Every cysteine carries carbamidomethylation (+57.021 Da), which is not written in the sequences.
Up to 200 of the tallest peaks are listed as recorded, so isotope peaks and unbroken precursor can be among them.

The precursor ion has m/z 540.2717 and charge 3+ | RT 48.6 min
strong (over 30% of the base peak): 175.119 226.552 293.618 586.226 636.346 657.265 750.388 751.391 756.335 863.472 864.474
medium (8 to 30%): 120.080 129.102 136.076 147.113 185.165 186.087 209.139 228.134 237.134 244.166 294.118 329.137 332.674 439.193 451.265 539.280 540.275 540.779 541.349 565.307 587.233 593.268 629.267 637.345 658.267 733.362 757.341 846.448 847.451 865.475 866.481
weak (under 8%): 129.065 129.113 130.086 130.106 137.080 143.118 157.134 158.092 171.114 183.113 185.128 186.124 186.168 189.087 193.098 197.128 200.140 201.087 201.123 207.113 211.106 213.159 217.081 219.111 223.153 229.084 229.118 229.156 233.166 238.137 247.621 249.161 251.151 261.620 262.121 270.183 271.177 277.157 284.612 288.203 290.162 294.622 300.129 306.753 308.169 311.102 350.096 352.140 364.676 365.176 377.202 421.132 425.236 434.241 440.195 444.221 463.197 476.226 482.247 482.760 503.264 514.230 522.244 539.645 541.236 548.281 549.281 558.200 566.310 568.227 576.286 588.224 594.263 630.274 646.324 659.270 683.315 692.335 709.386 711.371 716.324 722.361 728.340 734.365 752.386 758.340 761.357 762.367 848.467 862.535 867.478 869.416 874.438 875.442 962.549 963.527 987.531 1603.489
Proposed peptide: HVSDM[+15.9949]AVLNANYLR, firm
Formula: C69H111N21O22S; Theoretical neutral mass: 1617.7933 Da; Precursor mass error: -0.0 ppm; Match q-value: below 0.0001; Protein match: Probable glycine dehydrogenase (decarboxylating) subunit 2 (gcvPB, H9UCE6); Precursor neutral mass: 1617.793 Da; Order taken from the database: H1-V2, S3-D4
Fragment annotation:
* 175.119 = y_1
* 288.203 = y_2
* 451.265 = y_3
* 565.307 = y_4
* 636.346 = y_5
* 750.388 = y_6
* 863.472 = y_7
* 962.549 = y_8
* 237.134 = b_2
* 439.193 = b_4
* 586.226 = b_5
* 293.618 = b_5^2
* 657.265 = b_6
* 329.137 = b_6^2
* 756.335 = b_7
* 869.416 = b_8
* 158.092 = y_1-NH3
* 271.177 = y_2-NH3
* 434.241 = y_3-NH3
* 548.281 = y_4-NH3
* 733.362 = y_6-NH3
* 846.448 = y_7-NH3
* 284.612 = b_5-H2O^2
* 593.268 = b_6-CH4SO
* 692.335 = b_7-CH4SO
* 209.139 = a_2
* 629.267 = a_6
* 728.340 = a_7
* 143.118 = int AV-CO
* 171.114 = int AV
* 185.165 = int VL-CO
* 186.087 = int NA
* 200.140 = int LN-CO
* 213.159 = int VL
* 228.134 = int LN
* 300.129 = int NAN
* 129.113 = imm R
* 136.076 = imm Y
* 137.080 = imm Y isotope
* 186.168 = int VL-CO isotope
* 238.137 = b_2 isotope
* 294.118 = b_5^2 isotope
* 294.622 = b_5^2 2nd isotope
* 440.195 = b_4 isotope
* 549.281 = y_4-NH3 isotope
* 566.310 = y_4 isotope
* 587.233 = b_5 isotope
* 630.274 = a_6 isotope
* 637.345 = y_5 isotope
* 658.267 = b_6 isotope
* 659.270 = b_6 2nd isotope
* 734.365 = y_6-NH3 isotope
* 751.391 = y_6 isotope
* 757.341 = b_7 isotope
* 758.340 = b_7 2nd isotope
* 847.451 = y_7-NH3 isotope
* 864.474 = y_7 isotope
* 865.475 = y_7 2nd isotope
* 866.481 = y_7 3rd isotope

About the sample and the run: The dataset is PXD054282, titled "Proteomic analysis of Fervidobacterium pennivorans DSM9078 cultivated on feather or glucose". Sampled organism(s): Fervidobacterium pennivorans DSM 9078. Recorded for this sample: strain: DSM 9078; genome: CP003260. Protein cleavage by trypsin. Note that the instrument was Orbitrap Exploris 480.